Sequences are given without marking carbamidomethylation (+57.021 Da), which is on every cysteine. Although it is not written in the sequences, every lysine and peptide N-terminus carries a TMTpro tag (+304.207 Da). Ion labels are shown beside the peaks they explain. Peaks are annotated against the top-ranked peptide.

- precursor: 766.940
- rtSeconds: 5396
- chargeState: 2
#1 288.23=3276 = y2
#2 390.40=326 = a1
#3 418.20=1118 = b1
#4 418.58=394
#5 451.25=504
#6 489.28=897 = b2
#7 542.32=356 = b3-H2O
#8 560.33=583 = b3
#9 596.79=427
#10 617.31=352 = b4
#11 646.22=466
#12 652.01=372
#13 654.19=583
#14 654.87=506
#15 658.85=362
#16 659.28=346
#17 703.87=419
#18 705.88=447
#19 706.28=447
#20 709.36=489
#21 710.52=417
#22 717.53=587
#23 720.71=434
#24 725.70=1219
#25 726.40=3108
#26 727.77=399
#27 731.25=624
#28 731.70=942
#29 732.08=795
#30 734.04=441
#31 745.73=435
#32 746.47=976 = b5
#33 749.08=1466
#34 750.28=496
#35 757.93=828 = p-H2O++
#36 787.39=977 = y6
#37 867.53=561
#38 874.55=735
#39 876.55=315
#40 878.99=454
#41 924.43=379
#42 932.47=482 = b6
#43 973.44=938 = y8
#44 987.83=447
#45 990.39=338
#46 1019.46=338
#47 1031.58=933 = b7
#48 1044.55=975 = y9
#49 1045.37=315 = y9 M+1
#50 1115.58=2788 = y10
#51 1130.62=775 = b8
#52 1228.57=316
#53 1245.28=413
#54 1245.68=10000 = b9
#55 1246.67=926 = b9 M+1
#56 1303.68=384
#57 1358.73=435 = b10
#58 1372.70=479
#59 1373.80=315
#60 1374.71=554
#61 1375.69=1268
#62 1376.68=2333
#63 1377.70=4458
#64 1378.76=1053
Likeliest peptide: LAAGEWVVDLR
Probability: 0.99
PTMs: only the fixed ones
Calculated mass: 1531.8683 Da
Bond coverage: 10 of 10
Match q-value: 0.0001
From protein: Metallo-beta-lactamase family protein (KY5_8079, A0A291QNF4)
Species: Streptomyces formicae
Residues the ladder does not order: none

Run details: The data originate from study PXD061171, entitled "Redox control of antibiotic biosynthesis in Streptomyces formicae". The sample originates from Streptomyces formicae. Sample conditions: material: whole-cell biomass; medium: SFM agar; time: 5 days growth. Digestion: trypsin. Precursors were fragmented using CID; instrument: Orbitrap Eclipse. Fragment m/z values are accurate only to about 0.5.